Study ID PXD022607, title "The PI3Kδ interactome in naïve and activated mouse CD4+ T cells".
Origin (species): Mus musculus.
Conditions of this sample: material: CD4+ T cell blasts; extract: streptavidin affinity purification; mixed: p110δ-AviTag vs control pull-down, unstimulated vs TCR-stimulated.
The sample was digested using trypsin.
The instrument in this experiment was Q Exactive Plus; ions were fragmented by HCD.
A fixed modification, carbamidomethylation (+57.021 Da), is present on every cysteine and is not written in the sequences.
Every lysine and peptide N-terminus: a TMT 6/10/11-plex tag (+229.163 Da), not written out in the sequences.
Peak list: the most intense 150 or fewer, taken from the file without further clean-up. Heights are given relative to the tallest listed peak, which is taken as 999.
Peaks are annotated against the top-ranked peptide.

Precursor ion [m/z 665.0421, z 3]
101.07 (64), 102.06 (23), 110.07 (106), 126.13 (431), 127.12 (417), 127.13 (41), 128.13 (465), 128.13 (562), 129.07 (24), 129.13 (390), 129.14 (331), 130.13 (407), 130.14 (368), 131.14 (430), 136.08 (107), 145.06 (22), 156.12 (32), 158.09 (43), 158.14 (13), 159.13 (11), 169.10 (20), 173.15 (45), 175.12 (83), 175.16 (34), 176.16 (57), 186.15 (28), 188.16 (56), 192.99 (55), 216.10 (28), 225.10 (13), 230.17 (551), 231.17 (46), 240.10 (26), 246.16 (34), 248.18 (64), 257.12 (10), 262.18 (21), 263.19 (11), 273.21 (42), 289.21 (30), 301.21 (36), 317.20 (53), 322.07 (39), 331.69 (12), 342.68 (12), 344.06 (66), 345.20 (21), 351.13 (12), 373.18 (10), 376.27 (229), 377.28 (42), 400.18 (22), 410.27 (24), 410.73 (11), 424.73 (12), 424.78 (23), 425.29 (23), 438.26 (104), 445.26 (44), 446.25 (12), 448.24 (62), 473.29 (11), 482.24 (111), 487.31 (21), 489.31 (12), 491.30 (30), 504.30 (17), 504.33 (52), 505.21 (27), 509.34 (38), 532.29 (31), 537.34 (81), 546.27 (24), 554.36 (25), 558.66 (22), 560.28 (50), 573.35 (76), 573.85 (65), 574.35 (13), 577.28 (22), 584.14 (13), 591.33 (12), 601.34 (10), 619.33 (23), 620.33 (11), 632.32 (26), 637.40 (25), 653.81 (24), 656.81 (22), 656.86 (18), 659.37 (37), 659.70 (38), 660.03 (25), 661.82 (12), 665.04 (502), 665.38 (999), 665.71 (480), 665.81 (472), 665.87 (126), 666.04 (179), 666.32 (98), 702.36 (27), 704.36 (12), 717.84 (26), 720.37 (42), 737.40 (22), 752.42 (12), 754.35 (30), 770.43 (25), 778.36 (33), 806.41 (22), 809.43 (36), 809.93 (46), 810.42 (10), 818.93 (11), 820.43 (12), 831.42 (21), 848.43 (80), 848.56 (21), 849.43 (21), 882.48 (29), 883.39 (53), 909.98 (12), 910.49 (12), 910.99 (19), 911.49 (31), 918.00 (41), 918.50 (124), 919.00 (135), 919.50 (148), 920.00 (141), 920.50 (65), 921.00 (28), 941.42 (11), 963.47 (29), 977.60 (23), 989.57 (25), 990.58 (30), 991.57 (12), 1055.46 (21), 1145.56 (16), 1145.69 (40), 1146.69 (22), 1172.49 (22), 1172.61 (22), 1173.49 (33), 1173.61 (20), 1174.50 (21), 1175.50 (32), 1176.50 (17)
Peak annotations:
665.38	p³⁺ 13C
128.13	reporter ion
230.17	intact tag
665.04	p³⁺
665.71	p³⁺ 13C2
128.13	reporter ion
126.13	reporter ion
131.14	reporter ion
127.12	reporter ion
130.13	reporter ion
129.13	reporter ion
130.14	reporter ion
129.14	reporter ion
376.27	y1
666.04	p³⁺ 13C3
848.43	b6
573.35	y6²⁺
573.85	y6²⁺ 13C
101.07	imm(Q)
317.20	b1
231.17	intact tag 13C
809.93	b11²⁺ 13C
445.26	b2
377.28	y1 13C
720.37	b5
127.13	reporter ion
1145.69	y6
659.70	p-NH3³⁺ 13C
659.37	p-NH3³⁺
809.43	b11²⁺
246.16	y2²⁺
532.29	b3
491.30	y2
289.21	a1
702.36	b5-H2O
770.43	PAEKD internal
619.33	b4
424.78	y3²⁺
102.06	imm(E)
425.29	y3²⁺ 13C
977.60	y4
1146.69	y6 13C
848.56	y3
849.43	b6 13C
504.30	a3
1145.56	b9
574.35	y6²⁺ 13C2
591.33	a4
489.31	y4²⁺
820.43	a6
473.29	y2-H2O
620.33	b4 13C
810.42	b11²⁺ 13C2
Proposed peptide: SQSSTQPAEKDK (high, 99%)
Molecular formula: C76[13C]12H148N19[15N]3O29
Monoisotopic mass: 1992.1096 Da
Intensity explained: 66%
Bonds covered: 10 of 11
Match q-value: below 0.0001
Protein match: Serine/threonine-protein phosphatase 1 regulatory subunit 10 (Ppp1r10, Q80W00)
Position in protein: 146-157
Organism: Mus musculus
Residues whose order the peaks leave open: P7-A8